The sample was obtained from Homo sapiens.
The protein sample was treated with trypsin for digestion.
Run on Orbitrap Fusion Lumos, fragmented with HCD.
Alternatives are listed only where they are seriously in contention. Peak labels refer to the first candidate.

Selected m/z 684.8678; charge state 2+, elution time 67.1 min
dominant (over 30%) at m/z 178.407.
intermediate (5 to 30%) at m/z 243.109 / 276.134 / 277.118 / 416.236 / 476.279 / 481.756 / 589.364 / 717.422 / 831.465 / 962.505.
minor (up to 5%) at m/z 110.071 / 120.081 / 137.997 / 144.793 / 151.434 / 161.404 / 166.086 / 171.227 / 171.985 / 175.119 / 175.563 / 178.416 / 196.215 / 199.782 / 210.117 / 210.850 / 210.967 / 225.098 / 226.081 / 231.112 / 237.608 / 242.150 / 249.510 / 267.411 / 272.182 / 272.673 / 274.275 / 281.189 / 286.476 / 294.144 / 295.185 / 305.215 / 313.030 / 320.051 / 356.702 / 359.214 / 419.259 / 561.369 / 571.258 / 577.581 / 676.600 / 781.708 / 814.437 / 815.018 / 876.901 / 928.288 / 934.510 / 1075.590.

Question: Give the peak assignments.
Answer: 166.086 [y_1], 294.144 [y_2], 419.259 [b_1], 476.279 [b_2], 589.364 [b_3], 717.422 [b_4], 831.465 [b_5], 962.505 [b_6], 1075.590 [b_7], 276.134 [y_2-H2O], 277.118 [y_2-NH3], 814.437 [b_5-NH3], 561.369 [a_3], 934.510 [a_6], 120.081 [immonium F], 305.215 [whole tag]

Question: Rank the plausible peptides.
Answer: [+304.2071]-NGIQNMLQF
Confidence: firm, 99%

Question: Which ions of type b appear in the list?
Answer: b1, b2, b3, b4, b5, b6 and b7.

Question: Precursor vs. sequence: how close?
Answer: Computed m/z 684.8669, giving +1.3 ppm error.